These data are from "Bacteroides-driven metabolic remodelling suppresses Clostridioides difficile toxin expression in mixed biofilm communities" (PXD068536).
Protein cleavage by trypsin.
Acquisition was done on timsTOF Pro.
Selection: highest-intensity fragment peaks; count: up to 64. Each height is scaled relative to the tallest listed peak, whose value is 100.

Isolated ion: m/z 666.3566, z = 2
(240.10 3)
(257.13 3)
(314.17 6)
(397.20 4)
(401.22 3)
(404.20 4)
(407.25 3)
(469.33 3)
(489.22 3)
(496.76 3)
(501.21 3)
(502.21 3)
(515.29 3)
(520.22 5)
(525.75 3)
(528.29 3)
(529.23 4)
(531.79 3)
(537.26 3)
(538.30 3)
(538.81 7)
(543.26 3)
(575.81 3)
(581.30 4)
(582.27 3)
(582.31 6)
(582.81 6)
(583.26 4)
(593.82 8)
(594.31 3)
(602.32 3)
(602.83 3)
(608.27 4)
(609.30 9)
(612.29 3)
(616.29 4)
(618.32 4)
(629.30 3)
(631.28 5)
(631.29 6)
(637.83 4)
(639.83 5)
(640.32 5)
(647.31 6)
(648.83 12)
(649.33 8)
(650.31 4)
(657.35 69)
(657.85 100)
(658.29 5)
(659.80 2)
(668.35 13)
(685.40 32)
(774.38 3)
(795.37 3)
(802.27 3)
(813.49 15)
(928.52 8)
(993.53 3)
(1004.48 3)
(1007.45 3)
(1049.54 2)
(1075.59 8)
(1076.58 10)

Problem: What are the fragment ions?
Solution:
b2-NH3 240.10
b2 257.13
b3 404.20
y7^2+ 407.25
b4-H2O 501.21
y9^2+ 538.30
y10-NH3^2+ 593.82
b5-H2O 629.30
b5 647.31
precursor-H2O^2+ 657.35
precursor-NH3^2+ 657.85
y6 685.40
y7 813.49
y8 928.52
y9 1075.59

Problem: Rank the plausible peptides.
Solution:
1) QQFDKPSVLNR (prob. 0.99)